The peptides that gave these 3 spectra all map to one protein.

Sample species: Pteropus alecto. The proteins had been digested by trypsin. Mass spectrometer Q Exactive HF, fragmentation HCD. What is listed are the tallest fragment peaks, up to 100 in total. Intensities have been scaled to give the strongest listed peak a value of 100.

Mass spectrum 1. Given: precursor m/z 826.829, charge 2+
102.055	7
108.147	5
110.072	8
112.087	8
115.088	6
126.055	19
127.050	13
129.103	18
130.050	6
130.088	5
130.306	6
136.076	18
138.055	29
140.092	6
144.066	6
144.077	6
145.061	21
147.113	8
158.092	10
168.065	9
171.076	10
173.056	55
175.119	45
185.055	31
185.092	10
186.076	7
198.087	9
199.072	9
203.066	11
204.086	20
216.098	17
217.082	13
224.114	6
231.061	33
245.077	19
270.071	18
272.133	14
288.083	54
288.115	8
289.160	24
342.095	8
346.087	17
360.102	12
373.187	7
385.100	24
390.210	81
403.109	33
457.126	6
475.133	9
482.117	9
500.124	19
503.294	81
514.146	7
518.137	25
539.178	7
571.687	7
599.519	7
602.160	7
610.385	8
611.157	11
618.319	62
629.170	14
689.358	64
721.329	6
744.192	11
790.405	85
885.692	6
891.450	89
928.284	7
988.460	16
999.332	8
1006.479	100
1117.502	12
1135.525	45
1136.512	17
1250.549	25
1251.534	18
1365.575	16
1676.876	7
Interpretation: DGDDDEDTTADITNR
ID confidence: 99%
Next best: nothing close
Peak identities:
- y9, 1006.479
- y8, 891.450
- y7, 790.405
- y3, 390.210
- y4, 503.294
- y6, 689.358
- y5, 618.319
- b2, 173.056
- b3, 288.083
- y1, 175.119
- y10, 1135.525
- int. DD, 231.061
- b4, 403.109
- y11, 1250.549
- b5, 518.137
- b4-H2O, 385.100
- y2, 289.160
- a2, 145.061
- int. DE, 245.077
- b5-H2O, 500.124
- b3-H2O, 270.071
- int. DDD, 346.087
- int. TN, 216.098
- y12, 1365.575
- b6-H2O, 629.170
- y2-NH3, 272.133
- int. DT, 217.082
- int. DDE, 360.102
- y10-H2O, 1117.502
- b7-H2O, 744.192
- int. DD-CO, 203.066
- y1-NH3, 158.092
- int. DDDE, 475.133
- int. TN-H2O, 198.087
- int. DT-H2O, 199.072
- int. DDE-H2O, 342.095
- R-NH3 immonium, 112.087
- y3-NH3, 373.187
- E immonium, 102.055

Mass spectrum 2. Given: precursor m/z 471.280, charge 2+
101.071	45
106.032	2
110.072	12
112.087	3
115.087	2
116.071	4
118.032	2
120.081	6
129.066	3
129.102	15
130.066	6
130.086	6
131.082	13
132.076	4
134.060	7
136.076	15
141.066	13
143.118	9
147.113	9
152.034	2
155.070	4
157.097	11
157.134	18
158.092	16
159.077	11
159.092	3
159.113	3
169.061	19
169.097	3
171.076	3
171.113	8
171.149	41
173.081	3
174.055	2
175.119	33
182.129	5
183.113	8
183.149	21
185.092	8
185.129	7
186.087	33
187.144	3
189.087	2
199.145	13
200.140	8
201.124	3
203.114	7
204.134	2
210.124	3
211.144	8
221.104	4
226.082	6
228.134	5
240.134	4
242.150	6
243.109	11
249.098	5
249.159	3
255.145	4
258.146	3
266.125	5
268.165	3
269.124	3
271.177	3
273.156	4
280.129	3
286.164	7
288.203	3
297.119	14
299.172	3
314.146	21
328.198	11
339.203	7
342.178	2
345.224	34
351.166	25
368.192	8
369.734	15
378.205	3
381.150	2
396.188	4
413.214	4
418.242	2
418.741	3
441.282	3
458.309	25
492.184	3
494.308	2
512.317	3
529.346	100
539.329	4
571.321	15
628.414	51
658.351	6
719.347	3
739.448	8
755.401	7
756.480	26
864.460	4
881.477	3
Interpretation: ANQVAIGIR
ID confidence: 99%
Next best: nothing close
Peak identities:
- y5, 529.346
- y6, 628.414
- Q immonium, 101.071
- y3, 345.224
- y1, 175.119
- b2, 186.087
- y7, 756.480
- y4, 458.309
- b3, 314.146
- b2-NH3, 169.061
- int. AI-CO, 157.134
- a2, 158.092
- b3-NH3, 297.119
- y3-NH3, 328.198
- int. NQ, 243.109
- int. VA-CO, 143.118
- y7-NH3, 739.448
- int. QV-CO, 200.140
- int. VA, 171.113
- int. AI, 185.129
- int. AIG, 242.150
- int. QV, 228.134
- b4-NH3, 396.188
- b4, 413.214
- y5-NH3, 512.317
- y2, 288.203
- y4-NH3, 441.282
- y2-NH3, 271.177
- int. QVA, 299.172
- R-NH3 immonium, 112.087
- int. NQV, 342.178

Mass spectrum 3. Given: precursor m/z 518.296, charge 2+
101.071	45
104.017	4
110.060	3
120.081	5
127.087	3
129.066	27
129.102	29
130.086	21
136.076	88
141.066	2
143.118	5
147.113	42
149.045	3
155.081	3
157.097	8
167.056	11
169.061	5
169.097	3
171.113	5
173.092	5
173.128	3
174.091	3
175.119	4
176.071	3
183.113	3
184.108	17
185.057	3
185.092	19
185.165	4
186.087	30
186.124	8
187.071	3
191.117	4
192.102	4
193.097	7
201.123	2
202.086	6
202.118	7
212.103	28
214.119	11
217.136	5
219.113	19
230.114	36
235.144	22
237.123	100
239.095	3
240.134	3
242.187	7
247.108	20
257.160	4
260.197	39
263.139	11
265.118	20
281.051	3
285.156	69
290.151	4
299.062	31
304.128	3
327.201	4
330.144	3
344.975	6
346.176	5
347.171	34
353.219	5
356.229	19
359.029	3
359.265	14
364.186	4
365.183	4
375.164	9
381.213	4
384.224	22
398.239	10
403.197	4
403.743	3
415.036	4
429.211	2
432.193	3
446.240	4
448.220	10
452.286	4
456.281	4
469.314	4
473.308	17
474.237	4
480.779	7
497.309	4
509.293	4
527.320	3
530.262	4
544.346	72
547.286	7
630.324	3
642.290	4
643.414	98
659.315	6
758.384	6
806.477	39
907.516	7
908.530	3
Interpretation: GATYVANVLK
ID confidence: 99%
Next best: nothing close
Peak identities:
- int. TY-CO, 237.123
- y6, 643.414
- Y immonium, 136.076
- y5, 544.346
- int. VAN, 285.156
- a2, 101.071
- y1, 147.113
- y7, 806.477
- y2, 260.197
- b3, 230.114
- int. AN, 186.087
- y1-H2O, 129.102
- b3-H2O, 212.103
- b2, 129.066
- int. VANV, 384.224
- int. YV-CO, 235.144
- y1-NH3, 130.086
- int. TY, 265.118
- int. TY-H2O, 247.108
- y4, 473.308
- y3, 359.265
- int. YV, 263.139
- int. NV, 214.119
- int. YVAN, 448.220
- int. ANVL, 398.239
- b4-H2O, 375.164
- int. NV-CO, 186.124
- y9-H2O++, 480.779
- y2-H2O, 242.187
- a3, 202.118
- b7-H2O, 659.315
- b8-H2O, 758.384
- int. AT, 173.092
- int. VA, 171.113
- int. VA-CO, 143.118
- int. TYV-H2O, 346.176
- int. NVL, 327.201
- int. TYV, 364.186
- b5-H2O, 474.237
- parent-H2O++, 509.293
- y4-NH3, 456.281
- y7++, 403.743
- int. AT-H2O, 155.081
- y5-NH3, 527.320

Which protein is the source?
Scinderin (PAL_GLEAN10021783, L5KNQ4).

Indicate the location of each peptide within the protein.
ANQVAIGIR (190-198), DGDDDEDTTADITNR (232-246), GATYVANVLK (565-574).

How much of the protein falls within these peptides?
5%, that is 34 of 715 residues.